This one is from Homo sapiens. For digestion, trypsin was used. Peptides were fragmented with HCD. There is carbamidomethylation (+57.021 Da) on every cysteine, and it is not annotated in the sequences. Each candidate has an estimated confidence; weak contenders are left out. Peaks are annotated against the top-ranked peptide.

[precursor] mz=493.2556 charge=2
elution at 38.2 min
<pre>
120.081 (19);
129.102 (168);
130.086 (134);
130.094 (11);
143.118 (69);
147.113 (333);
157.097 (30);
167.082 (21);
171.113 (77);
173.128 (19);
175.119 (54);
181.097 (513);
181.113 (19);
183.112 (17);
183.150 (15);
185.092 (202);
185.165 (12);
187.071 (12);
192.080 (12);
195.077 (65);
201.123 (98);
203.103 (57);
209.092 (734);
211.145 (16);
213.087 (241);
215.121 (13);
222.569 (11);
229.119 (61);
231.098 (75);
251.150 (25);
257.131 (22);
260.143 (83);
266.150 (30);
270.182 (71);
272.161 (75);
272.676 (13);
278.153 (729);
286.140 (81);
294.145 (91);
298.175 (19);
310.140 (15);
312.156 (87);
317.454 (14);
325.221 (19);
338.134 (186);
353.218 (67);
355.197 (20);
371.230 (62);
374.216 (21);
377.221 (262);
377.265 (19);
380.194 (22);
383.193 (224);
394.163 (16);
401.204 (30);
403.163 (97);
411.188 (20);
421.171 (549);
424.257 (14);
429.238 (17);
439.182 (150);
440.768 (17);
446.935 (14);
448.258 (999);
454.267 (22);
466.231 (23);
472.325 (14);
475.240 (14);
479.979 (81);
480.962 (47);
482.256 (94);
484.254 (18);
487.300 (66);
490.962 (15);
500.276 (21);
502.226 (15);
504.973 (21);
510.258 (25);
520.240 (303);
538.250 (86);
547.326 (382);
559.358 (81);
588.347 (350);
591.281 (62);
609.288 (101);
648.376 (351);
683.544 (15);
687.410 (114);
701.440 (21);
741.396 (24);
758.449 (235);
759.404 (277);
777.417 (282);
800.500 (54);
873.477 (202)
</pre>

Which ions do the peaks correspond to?
- y1 +K, 147.113
- y2 +M, 278.153
- y3 +V, 377.221
- y4 +A, 448.258
- y5 +V, 547.326
- y6 +T, 648.376
- y7 +E, 777.417
- b2 +[-17.0265]-QP, 209.092
- b3 +E, 338.134
- b4 +T, 439.182
- b5 +V, 538.250
- b6 +A, 609.288
- y1-H2O, 129.102
- y1-NH3, 130.086
- y2-H2O, 260.143
- y7-H2O, 759.404
- b4-H2O, 421.171
- b5-H2O, 520.240
- b6-H2O, 591.281
- a2, 181.097
- a3, 310.140
- a4, 411.188
- a5, 510.258
- p-H2O(2+), 484.254
- VA-CO internal, 143.118
- VA internal, 171.113
- TV-CO internal, 173.128
- TV-H2O internal, 183.112
- TV internal, 201.123
- ET-CO internal, 203.103
- ET-H2O internal, 213.087
- ET internal, 231.098
- VAV internal, 270.182
- TVA internal, 272.161
- TVAV internal, 371.230
- ETVA internal, 401.204

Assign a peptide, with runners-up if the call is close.
[-17.0265]-QPETVAVMK - 99%

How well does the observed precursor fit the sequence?
m/z (calc) = 493.2548; error = +1.7 ppm.